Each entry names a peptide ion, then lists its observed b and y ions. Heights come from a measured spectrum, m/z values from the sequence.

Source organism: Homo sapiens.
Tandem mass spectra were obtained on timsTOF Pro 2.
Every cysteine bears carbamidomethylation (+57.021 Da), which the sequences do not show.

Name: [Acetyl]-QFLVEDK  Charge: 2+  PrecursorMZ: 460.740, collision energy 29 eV
262.140[42](y2) 431.229[19](b3) 490.251[27](y4)
530.297[27](b4) 603.335[100](y5) 750.403[46](y6)

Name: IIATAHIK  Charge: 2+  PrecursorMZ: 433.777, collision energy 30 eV
260.197[34](y2) 397.256[62](y3) 468.293[50](y4)
470.297[41](b5) 569.341[41](y5) 607.356[48](b6)
640.378[100](y6) 753.462[41](y7)

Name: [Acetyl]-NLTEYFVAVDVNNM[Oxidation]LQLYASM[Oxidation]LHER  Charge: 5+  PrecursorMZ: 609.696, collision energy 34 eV
441.220[50](y3) 500.235[39](b4) 511.740[100](y8^2)
568.282[26](y9^2) 632.311[69](y10^2) 701.340[47](y5)
762.371[94](y12^2) 810.367[36](b6) 909.435[35](b7)
980.472[29](b8) 1022.472[36](y8)

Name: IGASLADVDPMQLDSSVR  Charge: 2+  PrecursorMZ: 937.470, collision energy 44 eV
329.182[35](b4) 442.266[34](b5) 448.251[12](y4)
513.303[72](b6) 563.278[49](y5) 628.330[51](b7)
676.362[51](y6) 727.398[60](b8) 842.425[53](b9)
939.478[100](b10) 1032.514[48](y9) 1070.519[26](b11)
1147.541[38](y10) 1198.577[24](b12) 1246.610[24](y11)
1361.637[22](y12) 1432.674[35](y13)